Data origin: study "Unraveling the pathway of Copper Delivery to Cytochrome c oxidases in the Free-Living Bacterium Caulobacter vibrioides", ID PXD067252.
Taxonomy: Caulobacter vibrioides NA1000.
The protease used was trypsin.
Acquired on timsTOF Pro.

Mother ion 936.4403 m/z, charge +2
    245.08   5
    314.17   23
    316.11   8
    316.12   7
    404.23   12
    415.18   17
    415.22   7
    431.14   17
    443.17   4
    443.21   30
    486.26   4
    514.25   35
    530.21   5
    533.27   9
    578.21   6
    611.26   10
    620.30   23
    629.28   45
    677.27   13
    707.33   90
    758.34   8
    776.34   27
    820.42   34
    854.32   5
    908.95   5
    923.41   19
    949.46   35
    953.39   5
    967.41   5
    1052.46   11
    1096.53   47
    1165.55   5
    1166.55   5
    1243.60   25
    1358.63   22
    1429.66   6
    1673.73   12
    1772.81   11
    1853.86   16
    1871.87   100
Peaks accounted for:
  1871.87 precursor
  707.33 y6
  1096.53 y9
  629.28 b6
  514.25 b5
  949.46 y8
  820.42 y7
  443.21 b4
  776.34 b7
  1243.60 y10
  620.30 y5
  314.17 b3
  1358.63 y11
  923.41 b8
  415.18 int VDEA
  431.14 int DEAD
  404.23 y3
  1673.73 y14
  1772.81 y15
  1052.46 b9
  611.26 b6-H2O
  533.27 y4
  758.34 b7-H2O
  316.11 int DEA
  1429.66 y12
  245.08 int DE
  1166.55 b10 isotope
  1165.55 b10
Rank 1: VVDEADFFEISSEWAK
Confidence: very high
Modified residues: none; Chemical formula: C86H122N18O29; Matched intensity: 89%; Backbone bonds with an ion: 13 of 15; Source protein: Propionyl-CoA carboxylase beta chain (CCNA_02054, A0A0H3CB02); Position in protein: 290-305; Neutral mass: 1870.866 Da